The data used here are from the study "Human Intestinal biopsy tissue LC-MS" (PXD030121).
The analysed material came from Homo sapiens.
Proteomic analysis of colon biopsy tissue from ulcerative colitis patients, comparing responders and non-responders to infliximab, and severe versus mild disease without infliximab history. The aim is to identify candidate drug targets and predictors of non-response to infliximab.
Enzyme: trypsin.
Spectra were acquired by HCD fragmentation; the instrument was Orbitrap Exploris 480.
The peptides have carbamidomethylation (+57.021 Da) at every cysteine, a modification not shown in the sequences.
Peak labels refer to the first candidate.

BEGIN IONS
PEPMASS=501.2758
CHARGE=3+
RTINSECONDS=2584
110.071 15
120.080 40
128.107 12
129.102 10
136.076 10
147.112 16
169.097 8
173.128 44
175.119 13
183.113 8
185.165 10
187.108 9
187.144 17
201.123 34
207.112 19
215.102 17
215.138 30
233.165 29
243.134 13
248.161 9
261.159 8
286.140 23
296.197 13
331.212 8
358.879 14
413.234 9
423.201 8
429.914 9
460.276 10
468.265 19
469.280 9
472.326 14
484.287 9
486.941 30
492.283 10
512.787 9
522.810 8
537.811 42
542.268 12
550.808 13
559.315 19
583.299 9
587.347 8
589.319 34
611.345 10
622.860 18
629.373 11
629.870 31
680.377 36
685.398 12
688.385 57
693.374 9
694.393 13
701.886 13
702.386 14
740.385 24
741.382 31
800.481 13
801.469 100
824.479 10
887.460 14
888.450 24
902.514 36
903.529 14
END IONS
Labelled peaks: nothing assigned
Candidate: unidentified
Neutral mass: 1500.806 Da